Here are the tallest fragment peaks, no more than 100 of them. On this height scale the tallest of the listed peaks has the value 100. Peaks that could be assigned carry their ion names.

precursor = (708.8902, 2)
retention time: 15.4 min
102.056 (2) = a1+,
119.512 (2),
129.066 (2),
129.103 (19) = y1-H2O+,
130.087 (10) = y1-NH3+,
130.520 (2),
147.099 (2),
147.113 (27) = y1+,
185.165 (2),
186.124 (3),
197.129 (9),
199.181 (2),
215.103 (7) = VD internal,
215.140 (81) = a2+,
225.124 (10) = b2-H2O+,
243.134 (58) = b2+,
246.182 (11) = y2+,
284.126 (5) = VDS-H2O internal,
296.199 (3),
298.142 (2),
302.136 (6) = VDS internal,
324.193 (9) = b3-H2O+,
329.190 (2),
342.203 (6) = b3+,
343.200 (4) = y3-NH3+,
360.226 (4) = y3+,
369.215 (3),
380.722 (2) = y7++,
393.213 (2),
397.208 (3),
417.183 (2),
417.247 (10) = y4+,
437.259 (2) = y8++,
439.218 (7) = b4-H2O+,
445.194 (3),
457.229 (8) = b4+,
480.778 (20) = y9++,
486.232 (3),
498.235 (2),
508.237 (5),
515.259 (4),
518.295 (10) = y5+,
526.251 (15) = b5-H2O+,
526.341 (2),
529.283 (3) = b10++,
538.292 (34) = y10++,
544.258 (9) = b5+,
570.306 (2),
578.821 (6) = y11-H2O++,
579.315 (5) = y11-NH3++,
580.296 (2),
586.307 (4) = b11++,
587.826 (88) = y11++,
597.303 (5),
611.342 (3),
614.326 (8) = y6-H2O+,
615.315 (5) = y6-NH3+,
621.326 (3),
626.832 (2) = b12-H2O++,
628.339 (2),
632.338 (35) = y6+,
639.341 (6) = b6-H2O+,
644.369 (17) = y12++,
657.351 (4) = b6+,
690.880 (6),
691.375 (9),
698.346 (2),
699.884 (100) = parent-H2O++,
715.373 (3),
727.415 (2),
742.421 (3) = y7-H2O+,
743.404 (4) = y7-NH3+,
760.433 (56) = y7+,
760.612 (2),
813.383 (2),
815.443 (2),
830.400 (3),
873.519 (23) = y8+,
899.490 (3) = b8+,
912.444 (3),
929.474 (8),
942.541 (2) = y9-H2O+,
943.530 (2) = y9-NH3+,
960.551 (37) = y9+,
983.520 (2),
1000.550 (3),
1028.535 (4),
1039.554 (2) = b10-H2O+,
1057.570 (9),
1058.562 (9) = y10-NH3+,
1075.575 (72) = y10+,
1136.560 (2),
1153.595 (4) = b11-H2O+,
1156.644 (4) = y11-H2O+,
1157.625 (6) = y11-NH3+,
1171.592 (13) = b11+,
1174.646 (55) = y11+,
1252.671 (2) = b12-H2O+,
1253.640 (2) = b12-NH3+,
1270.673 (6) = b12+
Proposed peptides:
  EIVDSIKNTGNVK: 99%
Mods: none
Formula: C60H105N17O22
Precursor mass error: +2.7 ppm
Cleavages seen: 12 of 12
Precursor neutral mass: 1415.766 Da
Order not shown by the fragments: none

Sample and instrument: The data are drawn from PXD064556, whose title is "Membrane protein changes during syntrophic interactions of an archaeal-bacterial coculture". Species in the dataset: Nitratidesulfovibrio vulgaris str. Hildenborough and Methanococcus maripaludis S2. Protease for the digest: trypsin. Peptides were fragmented with HCD and the spectra were recorded on Orbitrap Exploris 480.